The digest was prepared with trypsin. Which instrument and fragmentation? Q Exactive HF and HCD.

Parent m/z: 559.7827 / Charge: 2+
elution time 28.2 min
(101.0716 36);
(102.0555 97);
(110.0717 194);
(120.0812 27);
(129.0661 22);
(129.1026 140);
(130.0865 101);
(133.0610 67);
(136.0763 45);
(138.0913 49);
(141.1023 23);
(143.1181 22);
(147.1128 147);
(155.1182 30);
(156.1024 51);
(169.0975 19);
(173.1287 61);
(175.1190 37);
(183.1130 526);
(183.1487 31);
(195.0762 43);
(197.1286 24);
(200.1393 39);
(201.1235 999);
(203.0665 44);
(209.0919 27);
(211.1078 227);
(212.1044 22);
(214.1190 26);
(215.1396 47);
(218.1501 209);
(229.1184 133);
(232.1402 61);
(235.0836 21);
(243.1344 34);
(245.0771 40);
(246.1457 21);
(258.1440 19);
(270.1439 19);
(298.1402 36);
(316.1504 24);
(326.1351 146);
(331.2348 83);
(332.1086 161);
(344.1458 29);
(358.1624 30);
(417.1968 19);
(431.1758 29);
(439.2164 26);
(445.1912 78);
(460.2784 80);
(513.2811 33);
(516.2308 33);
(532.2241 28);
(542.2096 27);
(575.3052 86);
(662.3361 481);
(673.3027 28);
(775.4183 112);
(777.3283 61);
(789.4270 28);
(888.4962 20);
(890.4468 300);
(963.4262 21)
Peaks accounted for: 102.0555 a1+ | 129.1026 y1-H2O+ | 130.0865 y1-NH3+ | 147.1128 y1+ | 200.1393 y2-H2O+ | 201.1235 a2+ | 203.0665 internal-SD | 211.1078 b2-H2O+ | 215.1396 internal-EI-CO | 218.1501 y2+ | 229.1184 b2+ | 243.1344 internal-EI | 245.0771 internal-DE | 316.1504 a3+ | 326.1351 b3-H2O+ | 331.2348 y3+ | 332.1086 internal-SDE | 344.1458 b3+ | 358.1624 internal-DEI | 431.1758 internal-DLSD | 439.2164 b4-H2O+ | 445.1912 internal-LSDE | 460.2784 y4+ | 575.3052 y5+ | 662.3361 y6+ | 775.4183 y7+ | 890.4468 y8+
Possible peptides:
  EVDLSDEIAK (99%)
Molecular formula: C47H79N11O20; Precursor error: +0.5 ppm; Observed mass: 1117.551 Da